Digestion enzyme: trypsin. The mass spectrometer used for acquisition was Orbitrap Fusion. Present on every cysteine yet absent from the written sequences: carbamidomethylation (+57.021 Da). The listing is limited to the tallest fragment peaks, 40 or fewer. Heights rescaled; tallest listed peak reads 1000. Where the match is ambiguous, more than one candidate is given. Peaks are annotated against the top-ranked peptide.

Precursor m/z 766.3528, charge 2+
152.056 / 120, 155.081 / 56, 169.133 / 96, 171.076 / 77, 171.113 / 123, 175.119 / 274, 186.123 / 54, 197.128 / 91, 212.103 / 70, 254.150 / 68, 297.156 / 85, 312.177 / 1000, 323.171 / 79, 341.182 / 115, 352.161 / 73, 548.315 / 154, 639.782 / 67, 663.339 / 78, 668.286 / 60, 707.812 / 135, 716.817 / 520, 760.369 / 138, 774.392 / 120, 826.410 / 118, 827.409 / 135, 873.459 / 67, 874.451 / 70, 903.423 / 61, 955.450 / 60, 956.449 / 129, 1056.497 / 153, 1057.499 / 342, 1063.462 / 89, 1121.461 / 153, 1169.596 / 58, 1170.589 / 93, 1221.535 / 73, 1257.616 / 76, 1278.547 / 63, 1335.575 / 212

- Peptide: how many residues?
  Length: 14 residues.

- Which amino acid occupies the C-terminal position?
  Arginine (R).

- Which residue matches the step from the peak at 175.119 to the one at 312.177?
  It works out to 137.058, which fits histidine (H) (residue mass 137.059).

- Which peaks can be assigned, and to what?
  - 155.081: int(PG)
- 169.133: a2
- 175.119: y1
- 197.128: b2
- 212.103: int(PGG)
- 254.150: b3
- 312.177: y2
- 639.782: y11^2
- 668.286: y12^2
- 707.812: y13-H2O^2
- 716.817: y13^2
- 774.392: y6
- 1063.462: y8
- 1221.535: y10
- 1278.547: y11
- 1335.575: y12

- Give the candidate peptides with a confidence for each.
  VPGGGTCESFLDHR - almost certain, 99%

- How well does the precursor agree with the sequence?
  theoretical_mz=766.3515; error=+1.6 ppm.

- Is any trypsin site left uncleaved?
  No missed sites.

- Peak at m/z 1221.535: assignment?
  The ion y10 gives the peak at m/z 1221.535; it corresponds to the last 10 residues (GTCESFLDHR), charge 1+.

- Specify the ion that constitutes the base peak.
  The signal at m/z 312.177 is annotated y2: the last 2 residues (HR), charge 1+.